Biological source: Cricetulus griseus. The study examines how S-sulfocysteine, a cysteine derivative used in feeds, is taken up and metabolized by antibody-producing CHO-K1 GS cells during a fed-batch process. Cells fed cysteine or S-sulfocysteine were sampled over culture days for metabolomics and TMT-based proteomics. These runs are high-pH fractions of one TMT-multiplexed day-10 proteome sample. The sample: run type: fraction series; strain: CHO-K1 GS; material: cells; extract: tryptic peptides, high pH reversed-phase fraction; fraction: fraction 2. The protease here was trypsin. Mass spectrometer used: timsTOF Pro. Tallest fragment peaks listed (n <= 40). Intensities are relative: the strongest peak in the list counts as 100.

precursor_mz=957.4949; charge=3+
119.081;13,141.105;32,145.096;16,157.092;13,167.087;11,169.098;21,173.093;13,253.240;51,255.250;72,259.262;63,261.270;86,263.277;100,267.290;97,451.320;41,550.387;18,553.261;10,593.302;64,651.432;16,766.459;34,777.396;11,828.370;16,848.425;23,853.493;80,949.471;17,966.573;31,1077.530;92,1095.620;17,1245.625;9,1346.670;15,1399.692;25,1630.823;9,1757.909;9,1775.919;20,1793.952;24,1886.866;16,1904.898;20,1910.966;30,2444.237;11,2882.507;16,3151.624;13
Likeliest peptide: (+304.21)-C(+57.02)GAPSATQPATAETQEISDTVK(+304.21) 99%
Modified residues: a TMTpro tag on the N-terminus, carbamidomethylation on C1 and a TMTpro tag on K22 | Molecular formula: C108[13C]14H202N28[15N]4O44S | Calculated mass: 2869.4624 Da | Precursor mass error: +0.1 ppm | Matched intensity: 49% | Cleavages seen: 14 of 21 | Source protein: Cystatin-B (Cstb, G3IKQ6) | Protein's organism: Cricetulus griseus | Specificity: one end was not made by the enzyme | Order taken from the database: C1-A3, P4-S5, P9-A10, A12-Q15
Peak annotations:
ion	m/z
b8	1077.530
y5	853.493
b3	593.302
y1	451.320
y4	766.459
y6	966.573
b12-18	1399.692
y14	1793.952
b6	848.425
internal AP	169.098
y14-18	1775.919
b16	1904.898
y2	550.387
y7	1095.620
b7	949.471
y3	651.432
b16-18	1886.866
internal AT-28	145.096
b11	1346.670
internal AT	173.093
b5	777.396
b10	1245.625